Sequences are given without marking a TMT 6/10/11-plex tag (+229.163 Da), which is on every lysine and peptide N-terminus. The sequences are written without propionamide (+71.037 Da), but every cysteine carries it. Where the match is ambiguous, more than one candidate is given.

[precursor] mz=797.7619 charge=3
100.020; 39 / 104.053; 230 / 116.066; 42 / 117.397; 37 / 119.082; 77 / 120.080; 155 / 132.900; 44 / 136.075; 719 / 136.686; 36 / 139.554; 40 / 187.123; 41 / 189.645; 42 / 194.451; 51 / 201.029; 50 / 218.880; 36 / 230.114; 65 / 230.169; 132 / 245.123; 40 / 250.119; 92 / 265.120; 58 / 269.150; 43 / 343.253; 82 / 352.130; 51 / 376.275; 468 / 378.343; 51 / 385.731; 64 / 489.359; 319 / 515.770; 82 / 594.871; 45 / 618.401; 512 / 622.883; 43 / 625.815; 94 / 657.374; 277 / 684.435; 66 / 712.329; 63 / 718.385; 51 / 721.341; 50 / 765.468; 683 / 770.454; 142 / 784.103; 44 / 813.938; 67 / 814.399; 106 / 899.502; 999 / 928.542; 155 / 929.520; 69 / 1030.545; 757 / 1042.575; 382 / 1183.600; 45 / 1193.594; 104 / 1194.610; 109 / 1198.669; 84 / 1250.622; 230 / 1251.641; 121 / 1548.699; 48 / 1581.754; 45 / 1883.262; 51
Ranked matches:
1. IAQDLEMYGVNYFEIK (prob. 99%)
PTMs: only the fixed ones; Calculated monoisotopic mass: 2390.2598 Da; Mass error: +1.7 ppm; Explained intensity: 75%; Bond coverage: 13 of 15; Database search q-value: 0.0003; Protein: Radixin (Rdx, P26043); Taxon: Mus musculus; Residues the ladder does not order: A2-D4
Fragment matches:
100.020; 39 [n/a] / 104.053; 230 [Imm-M] / 116.066; 42 [n/a] / 117.397; 37 [n/a] / 119.082; 77 [n/a] / 120.080; 155 [Imm-F] / 132.900; 44 [n/a] / 136.075; 719 [Imm-Y] / 136.686; 36 [n/a] / 139.554; 40 [n/a] / 187.123; 41 [n/a] / 189.645; 42 [n/a] / 194.451; 51 [n/a] / 201.029; 50 [n/a] / 218.880; 36 [n/a] / 230.114; 65 [n/a] / 230.169; 132 [intact tag] / 245.123; 40 [n/a] / 250.119; 92 [n/a] / 265.120; 58 [n/a] / 269.150; 43 [n/a] / 343.253; 82 [b(1)] / 352.130; 51 [internal MYG] / 376.275; 468 [y(1)] / 378.343; 51 [n/a] / 385.731; 64 [n/a] / 489.359; 319 [y(2)] / 515.770; 82 [n/a] / 594.871; 45 [n/a] / 618.401; 512 [y(3)] / 622.883; 43 [n/a] / 625.815; 94 [n/a] / 657.374; 277 [b(4)] / 684.435; 66 [n/a] / 712.329; 63 [n/a] / 718.385; 51 [n/a] / 721.341; 50 [n/a] / 765.468; 683 [y(4)] / 770.454; 142 [b(5)] / 784.103; 44 [n/a] / 813.938; 67 [n/a] / 814.399; 106 [n/a] / 899.502; 999 [b(6)] / 928.542; 155 [y(5)] / 929.520; 69 [n/a] / 1030.545; 757 [b(7)] / 1042.575; 382 [y(6)] / 1183.600; 45 [n/a] / 1193.594; 104 [b(8)] / 1194.610; 109 [n/a] / 1198.669; 84 [y(8)] / 1250.622; 230 [b(9)] / 1251.641; 121 [n/a] / 1548.699; 48 [n/a] / 1581.754; 45 [n/a] / 1883.262; 51 [n/a]

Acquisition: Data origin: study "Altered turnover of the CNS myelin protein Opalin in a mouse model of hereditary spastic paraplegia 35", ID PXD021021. Organism of origin: Mus musculus. Conditions of this sample: material: brain myelin; mixed conditions: wild type and FA2H knockout at 6, 13 and 17 months. Proteins were cut into peptides with trypsin. Instrument of acquisition: LTQ Orbitrap Velos. Fragments with a clear isotope pattern were recalculated as singly charged ions.